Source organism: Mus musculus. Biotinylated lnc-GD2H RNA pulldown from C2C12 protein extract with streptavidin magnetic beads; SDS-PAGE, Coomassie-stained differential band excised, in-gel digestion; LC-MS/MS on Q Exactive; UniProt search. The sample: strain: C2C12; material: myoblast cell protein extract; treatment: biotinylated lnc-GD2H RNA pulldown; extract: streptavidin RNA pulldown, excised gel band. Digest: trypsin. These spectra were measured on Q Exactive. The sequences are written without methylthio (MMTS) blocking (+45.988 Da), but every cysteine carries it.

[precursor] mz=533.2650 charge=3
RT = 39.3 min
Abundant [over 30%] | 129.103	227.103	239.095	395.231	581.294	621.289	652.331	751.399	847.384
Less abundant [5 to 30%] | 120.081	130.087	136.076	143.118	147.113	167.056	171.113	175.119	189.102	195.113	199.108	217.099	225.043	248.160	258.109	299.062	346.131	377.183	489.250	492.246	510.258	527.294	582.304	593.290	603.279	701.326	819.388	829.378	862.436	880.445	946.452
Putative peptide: KFSEEPEVAAN[+0.9840]FTK
Chance of being right: 99%
Other candidates: none close
Mods: deamidation on N11; Calculated monoisotopic mass: 1596.7672 Da; Precursor mass error: +3.8 ppm; Backbone bonds with an ion: 10 of 13; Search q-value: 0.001; Source protein: Nucleolar protein 56 (Nop56, Q9D6Z1); Species: Mus musculus; Measured neutral mass: 1596.773 Da; Order taken from the database: K1-E4
Assigned peaks: y6 652.331, b5 621.289, b7 847.384, y5 581.294, y1-H2O 129.103, y7 751.399, int(EP) 227.103, y3 395.231, y4 510.258, y2 248.160, Imm-F 120.081, y1 147.113, b5-H2O 603.279, int(EP-CO) 199.108, int(AAN[+0.9840]) 258.109, a5 593.290, y1-NH3 130.087, b7-H2O 829.378, b4 492.246, a7 819.388, int(VA-CO) 143.118, y8 880.445, y8-H2O 862.436, b8 946.452, int(VA) 171.113, y9(2+) 489.250